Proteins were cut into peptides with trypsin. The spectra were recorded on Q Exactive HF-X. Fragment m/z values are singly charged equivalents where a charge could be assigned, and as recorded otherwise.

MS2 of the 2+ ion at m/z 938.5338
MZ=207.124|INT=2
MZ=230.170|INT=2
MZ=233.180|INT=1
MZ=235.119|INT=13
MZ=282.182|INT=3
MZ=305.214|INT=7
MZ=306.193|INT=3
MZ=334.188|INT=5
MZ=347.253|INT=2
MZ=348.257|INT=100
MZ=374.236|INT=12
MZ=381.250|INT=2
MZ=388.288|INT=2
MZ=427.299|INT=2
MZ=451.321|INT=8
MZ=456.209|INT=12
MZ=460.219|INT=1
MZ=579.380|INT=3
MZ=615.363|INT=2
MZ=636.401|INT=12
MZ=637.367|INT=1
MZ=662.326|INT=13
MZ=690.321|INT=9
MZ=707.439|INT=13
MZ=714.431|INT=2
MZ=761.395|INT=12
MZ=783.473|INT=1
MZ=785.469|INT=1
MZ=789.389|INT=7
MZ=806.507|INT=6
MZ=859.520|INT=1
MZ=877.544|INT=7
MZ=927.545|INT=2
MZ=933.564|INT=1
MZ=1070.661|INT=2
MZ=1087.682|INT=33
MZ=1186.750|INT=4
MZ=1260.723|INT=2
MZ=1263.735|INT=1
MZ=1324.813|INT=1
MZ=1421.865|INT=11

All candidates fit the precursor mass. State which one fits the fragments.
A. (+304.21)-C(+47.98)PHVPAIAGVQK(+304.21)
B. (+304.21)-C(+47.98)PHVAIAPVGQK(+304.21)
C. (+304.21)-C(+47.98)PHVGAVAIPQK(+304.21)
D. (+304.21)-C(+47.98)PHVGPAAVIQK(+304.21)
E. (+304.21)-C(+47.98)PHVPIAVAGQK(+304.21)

E fits best. Matched b and y ions stand at 8 for A, 8 for B, 7 for C, 7 for D and 11 for E.

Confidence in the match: 0.90
What each peak is:
y1	451.321
y2	579.380
y3	636.401
y4	707.439
y5	806.507
y6	877.544
y8	1087.682
y9	1186.750
b1	456.209
b3	690.321
b4	789.389
y8-NH3	1070.661
a3	662.326
a4	761.395
int(PIA)	282.182
int(PHV)	334.188
int(VPIA)	381.250
int(PHVPIA)	615.363
whole tag	305.214